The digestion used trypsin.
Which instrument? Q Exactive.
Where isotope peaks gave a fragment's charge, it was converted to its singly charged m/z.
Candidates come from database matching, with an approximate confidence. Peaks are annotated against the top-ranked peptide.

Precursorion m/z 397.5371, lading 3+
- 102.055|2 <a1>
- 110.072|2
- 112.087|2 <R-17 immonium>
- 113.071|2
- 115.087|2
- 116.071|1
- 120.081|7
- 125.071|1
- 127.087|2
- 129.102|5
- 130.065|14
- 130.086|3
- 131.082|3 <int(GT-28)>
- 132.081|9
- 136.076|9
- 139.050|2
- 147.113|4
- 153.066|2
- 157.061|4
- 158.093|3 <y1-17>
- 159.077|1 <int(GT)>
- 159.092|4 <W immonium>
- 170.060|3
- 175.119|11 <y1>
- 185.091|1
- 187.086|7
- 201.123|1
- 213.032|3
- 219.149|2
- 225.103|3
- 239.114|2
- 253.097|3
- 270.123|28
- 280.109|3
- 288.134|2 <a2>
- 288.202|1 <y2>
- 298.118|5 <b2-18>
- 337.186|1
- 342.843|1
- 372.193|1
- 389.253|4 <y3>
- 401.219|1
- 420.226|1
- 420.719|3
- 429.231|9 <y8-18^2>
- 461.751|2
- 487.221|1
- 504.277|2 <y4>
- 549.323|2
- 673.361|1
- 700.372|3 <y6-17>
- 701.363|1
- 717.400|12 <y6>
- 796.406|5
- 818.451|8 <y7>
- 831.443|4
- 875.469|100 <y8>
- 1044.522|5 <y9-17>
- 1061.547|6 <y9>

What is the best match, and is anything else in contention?
EWGTGRDTLR
P(correct): 99%

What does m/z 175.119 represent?
m/z: 175.119 | Ion: y1 | Description: the last residue (R), charge 1+